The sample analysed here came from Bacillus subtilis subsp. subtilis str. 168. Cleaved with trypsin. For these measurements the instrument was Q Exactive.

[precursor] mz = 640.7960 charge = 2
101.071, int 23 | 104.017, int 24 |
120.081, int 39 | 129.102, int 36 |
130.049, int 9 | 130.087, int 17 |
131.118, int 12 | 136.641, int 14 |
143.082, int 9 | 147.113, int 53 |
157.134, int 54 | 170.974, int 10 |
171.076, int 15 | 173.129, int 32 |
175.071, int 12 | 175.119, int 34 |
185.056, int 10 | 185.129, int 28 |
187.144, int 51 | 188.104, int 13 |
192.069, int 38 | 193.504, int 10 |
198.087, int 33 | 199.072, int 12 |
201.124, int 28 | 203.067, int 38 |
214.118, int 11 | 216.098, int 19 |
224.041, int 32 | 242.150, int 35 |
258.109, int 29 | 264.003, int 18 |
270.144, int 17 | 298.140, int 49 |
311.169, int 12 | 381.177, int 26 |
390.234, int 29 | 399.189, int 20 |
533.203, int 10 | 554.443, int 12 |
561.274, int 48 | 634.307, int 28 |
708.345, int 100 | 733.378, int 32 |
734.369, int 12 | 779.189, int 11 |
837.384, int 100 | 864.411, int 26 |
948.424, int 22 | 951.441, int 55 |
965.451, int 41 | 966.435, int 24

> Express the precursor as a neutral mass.
1279.577 Da, from (m/z − 1.00728) × 2.

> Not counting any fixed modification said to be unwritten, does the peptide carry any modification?
No.

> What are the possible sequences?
{"DSLQEFSNANR": "confident, 99%"}

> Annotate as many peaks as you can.
- y1, 175.119
- y5, 561.274
- y6, 708.345
- y7, 837.384
- y8, 965.451
- b2, 203.067
- y8-17, 948.424
- b2-18, 185.056
- b3-18, 298.140
- a2, 175.071
- Q immonium, 101.071
- F immonium, 120.081

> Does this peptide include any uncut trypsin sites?
No site was missed.

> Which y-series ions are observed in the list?
y1, y5, y6, y7 and y8.